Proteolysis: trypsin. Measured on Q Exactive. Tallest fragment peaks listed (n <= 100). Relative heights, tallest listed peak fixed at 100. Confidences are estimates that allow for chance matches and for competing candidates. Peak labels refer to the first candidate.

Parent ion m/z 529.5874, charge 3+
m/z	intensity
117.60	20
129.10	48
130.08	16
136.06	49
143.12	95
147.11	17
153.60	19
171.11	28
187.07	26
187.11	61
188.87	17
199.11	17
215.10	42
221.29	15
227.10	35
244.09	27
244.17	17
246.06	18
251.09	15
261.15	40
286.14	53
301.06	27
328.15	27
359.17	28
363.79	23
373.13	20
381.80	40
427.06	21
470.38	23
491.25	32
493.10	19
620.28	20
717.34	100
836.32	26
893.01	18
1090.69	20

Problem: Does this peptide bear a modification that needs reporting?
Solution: No, none to report.

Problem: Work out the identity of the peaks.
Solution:
y1 147.11
y2 261.15
y4 491.25
y5 620.28
y6 717.34
y6^2+ 359.17
b2 171.11
b3 286.14
y1-H2O 129.10
y1-NH3 130.08
a2 143.12
int. EGG 244.09
int. PET 328.15
int. EGGE 373.13

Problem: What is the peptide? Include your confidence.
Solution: AVDVEGGELPETENK - 0.99

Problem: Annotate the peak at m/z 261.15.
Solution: The peak at m/z 261.15 is assigned to y2, which represents the last 2 residues (NK), charge 1+.

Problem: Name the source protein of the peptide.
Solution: Uncharacterized protein (NITMOv2_3627, A0A0K2GGQ6), residues 254 to 268.